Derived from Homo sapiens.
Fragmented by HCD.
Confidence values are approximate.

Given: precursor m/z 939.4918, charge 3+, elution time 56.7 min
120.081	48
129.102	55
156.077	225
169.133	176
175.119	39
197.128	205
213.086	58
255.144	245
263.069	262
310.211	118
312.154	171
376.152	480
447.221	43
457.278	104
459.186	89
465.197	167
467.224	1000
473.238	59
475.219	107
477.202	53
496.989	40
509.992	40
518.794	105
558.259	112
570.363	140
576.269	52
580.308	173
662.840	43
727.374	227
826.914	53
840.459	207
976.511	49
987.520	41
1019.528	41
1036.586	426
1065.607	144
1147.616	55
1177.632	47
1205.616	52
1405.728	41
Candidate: M(ox)DITVFKPFIDLDTQPVLFIPDVH (prob. 0.99)
Molecular formula: C133H202N28O37S
Calculated mass: 2815.4506 Da
Backbone bonds with an ion: 12 of 23
Residues the ladder does not order: M1-D2, F6-T14, P16-V17, P21-D22
Peak identities: Imm-F = 120.081; y1 = 156.077; int PV-CO = 169.133; int PV = 197.128; int PD = 213.086; y2 = 255.144; b2 = 263.069; int PVL = 310.211; b3-CH4SO = 312.154; b3 = 376.152; int PVLF = 457.278; b4-H2O = 459.186; y4 = 467.224; int PFID = 473.238; b4 = 477.202; y9²⁺ = 518.794; b5-H2O = 558.259; int PVLFI = 570.363; b5 = 576.269; y5 = 580.308; y6 = 727.374; b14²⁺ = 826.914; y7 = 840.459; y9 = 1036.586; y10-NH3 = 1147.616